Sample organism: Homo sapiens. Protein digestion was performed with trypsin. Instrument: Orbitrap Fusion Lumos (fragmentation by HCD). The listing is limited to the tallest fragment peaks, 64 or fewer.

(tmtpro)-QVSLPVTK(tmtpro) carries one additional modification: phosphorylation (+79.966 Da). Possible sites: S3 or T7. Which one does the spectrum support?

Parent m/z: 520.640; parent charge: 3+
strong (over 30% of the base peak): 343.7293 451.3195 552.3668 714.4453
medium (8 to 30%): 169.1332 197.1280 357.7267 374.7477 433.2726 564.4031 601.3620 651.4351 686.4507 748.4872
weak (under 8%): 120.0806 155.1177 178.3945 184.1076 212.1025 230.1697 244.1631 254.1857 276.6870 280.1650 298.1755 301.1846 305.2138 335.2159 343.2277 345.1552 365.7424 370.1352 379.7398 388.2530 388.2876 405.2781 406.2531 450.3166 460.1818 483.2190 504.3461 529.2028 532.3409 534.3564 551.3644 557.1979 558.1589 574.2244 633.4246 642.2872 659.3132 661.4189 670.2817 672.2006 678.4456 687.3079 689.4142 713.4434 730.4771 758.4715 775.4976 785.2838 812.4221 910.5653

Fits S3, not T7: y2 at 552.3668, y3 at 651.4351 and y4 at 748.4872. S3 is the modified position, so the peptide reads (tmtpro)-QVS(ph)LPVTK(tmtpro).

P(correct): 99%
Ion assignments: internal PV-CO at 169.1332, internal PV at 197.1280, y2++ at 276.6870, internal PVT-H2O at 280.1650, internal PVT at 298.1755, cleaved tag at 305.2138, y4-H2O++ at 365.7424, y4++ at 374.7477, a1 at 405.2781, b1 at 433.2726, y1 at 451.3195, a2 at 504.3461, b2 at 532.3409, y2-H2O at 534.3564, y2 at 552.3668, b3-H3PO4 at 601.3620, y3-H2O at 633.4246, y3 at 651.4351, b4-H3PO4 at 714.4453, y4-H2O at 730.4771, y4 at 748.4872, b4 at 812.4221, b6-H3PO4 at 910.5653